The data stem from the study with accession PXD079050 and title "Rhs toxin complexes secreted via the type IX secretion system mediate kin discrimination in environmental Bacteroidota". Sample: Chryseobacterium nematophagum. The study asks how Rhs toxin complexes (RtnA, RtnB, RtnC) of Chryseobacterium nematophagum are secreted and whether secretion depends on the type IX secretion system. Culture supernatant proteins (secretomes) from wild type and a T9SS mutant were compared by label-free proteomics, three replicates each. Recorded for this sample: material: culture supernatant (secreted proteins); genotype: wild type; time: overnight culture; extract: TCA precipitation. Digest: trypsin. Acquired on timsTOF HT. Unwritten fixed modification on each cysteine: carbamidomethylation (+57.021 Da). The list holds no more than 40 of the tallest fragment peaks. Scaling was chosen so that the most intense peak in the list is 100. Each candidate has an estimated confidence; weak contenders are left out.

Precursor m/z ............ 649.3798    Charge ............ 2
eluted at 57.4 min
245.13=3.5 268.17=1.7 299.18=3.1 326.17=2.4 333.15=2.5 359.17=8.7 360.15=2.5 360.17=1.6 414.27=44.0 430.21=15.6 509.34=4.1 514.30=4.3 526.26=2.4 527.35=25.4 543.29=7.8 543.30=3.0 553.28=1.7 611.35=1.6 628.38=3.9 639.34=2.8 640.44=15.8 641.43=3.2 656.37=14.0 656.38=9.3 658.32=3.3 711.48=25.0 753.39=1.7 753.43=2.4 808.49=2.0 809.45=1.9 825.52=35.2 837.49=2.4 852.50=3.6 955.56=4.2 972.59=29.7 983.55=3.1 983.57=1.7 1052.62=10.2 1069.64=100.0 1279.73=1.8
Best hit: DLPFNAILPVAK (99%)
Elemental formula: C62H100N14O16
Theoretical neutral mass: 1296.7442 Da
Explained intensity: 84%
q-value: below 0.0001
Protein match: Uncharacterized protein (D1632_11750, A0A3M7L6T1)
Stretches of unproven order: D1-L2, P9-K12
Identified fragments:
1069.64,y10
414.27,y4
825.52,y8
972.59,y9
527.35,y5
711.48,y7
640.44,y6
430.21,int(PFNA)
1052.62,y10-NH3
656.38,int(PFNAIL)
359.17,int(PFN)
543.29,int(PFNAI)
955.56,y9-NH3
245.13,int(PF)
658.32,b6
333.15,int(FNA)
326.17,b3
808.49,y8-NH3
268.17,int(PVA)
753.39,b7-H2O